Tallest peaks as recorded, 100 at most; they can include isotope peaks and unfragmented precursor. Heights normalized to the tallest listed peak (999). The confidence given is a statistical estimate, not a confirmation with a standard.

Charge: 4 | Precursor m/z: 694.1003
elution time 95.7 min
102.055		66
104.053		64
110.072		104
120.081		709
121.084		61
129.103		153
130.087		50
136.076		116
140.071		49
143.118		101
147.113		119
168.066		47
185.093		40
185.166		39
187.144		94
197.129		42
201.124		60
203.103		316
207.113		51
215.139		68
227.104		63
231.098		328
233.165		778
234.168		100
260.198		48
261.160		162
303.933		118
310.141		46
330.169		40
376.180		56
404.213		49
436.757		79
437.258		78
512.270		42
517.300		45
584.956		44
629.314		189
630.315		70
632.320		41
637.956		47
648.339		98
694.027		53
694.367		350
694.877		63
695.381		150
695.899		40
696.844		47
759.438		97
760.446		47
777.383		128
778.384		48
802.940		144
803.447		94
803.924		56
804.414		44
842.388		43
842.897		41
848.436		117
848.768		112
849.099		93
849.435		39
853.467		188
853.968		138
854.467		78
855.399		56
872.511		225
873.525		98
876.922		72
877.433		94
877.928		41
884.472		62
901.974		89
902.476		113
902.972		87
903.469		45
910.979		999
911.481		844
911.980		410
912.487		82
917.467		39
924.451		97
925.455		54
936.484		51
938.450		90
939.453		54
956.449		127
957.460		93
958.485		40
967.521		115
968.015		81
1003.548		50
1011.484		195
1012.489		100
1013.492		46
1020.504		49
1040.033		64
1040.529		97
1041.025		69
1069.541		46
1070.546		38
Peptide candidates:
  TEVVEHPEVFTIEEMMPHIQHLK | firm
PTMs: none
Formula: C124H193N31O37S2
Protein match: Prolyl-tRNA synthetase associated domain-containing protein 1 (Prorsd1, Q9D820)
Neutral mass: 2772.372 Da
Residues the ladder does not order: T1-E2, V4-H6, P7-V9, T11-I12, E14-M15, P17-H21
Identified fragments: y_1 147.11, y_2 260.20, y_7 872.51, y_7++ 436.76, y_8 1003.55, y_10++ 632.32, y_11++ 696.84, y_13++ 803.92, y_14++ 877.43, y_17++ 1040.03, y_21+++ 848.44, b_2 231.10, b_3 330.17, b_9 1020.50, y_1-H2O 129.10, y_1-NH3 130.09, b_15-H2O++ 876.92, a_2 203.10, E immonium 102.06, M immonium 104.05, H immonium 110.07, F immonium 120.08, F immonium 13C 121.08, y_7++ 13C 437.26, y_21+++ 13C 848.77, y_21+++ 13C2 849.10, y_21+++ 13C3 849.44, y_14++ 13C 877.93, y_17++ 13C 1040.53, y_17++ 13C2 1041.03

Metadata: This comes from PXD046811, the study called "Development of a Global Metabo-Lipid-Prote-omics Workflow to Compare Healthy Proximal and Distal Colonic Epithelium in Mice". Derived from Mus musculus. The sample: genotype: wild type; health: healthy. Cleavage enzyme: trypsin. Precursors were fragmented using HCD; instrument: Q Exactive HF-X.